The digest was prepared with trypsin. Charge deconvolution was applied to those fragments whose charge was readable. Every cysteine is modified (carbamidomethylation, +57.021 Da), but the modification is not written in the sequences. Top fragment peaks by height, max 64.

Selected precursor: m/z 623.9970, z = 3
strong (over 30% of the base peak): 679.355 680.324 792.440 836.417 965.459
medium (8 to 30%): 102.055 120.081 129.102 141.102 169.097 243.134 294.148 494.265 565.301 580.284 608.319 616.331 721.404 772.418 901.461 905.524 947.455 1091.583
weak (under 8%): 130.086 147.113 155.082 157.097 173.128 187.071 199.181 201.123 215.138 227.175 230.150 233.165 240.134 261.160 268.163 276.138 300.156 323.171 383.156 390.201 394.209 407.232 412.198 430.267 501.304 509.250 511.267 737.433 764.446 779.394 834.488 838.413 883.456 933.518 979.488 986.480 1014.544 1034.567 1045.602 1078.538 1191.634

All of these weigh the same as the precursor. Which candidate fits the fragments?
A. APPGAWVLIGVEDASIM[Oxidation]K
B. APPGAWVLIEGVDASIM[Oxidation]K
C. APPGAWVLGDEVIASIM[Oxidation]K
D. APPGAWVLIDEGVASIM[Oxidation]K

B, that is, APPGAWVLIEGVDASIM[Oxidation]K.

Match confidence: 0.99
Identified fragments:
  102.055 imm(E)
  129.102 y1-H2O
  130.086 y1-NH3
  141.102 a2
  147.113 y1
  155.082 internal PG
  157.097 internal GV
  169.097 b2
  173.128 internal SI-CO
  187.071 internal EG
  199.181 internal LI-CO
  201.123 internal SI
  215.138 internal IE-CO
  227.175 internal LI
  230.150 y2-CH4SO
  243.134 internal IE
  276.138 y2-H2O
  294.148 y2
  300.156 internal IEG
  323.171 b4
  390.201 y7++
  394.209 b5
  407.232 y3
  412.198 internal PGAW
  430.267 y4-CH4SO
  494.265 y4
  501.304 y5-CH4SO
  509.250 internal PPGAW
  511.267 internal PGAWV
  565.301 y5
  580.284 b6
  608.319 internal PPGAWV
  616.331 y6-CH4SO
  679.355 b7
  680.324 y6
  764.446 a8
  772.418 y8-CH4SO
  779.394 y7
  792.440 b8
  836.417 y8
  901.461 y9-CH4SO
  905.524 b9
  947.455 y9-H2O
  965.459 y9
  1014.544 y10-CH4SO
  1034.567 b10
  1078.538 y10
  1091.583 b11
  1191.634 y11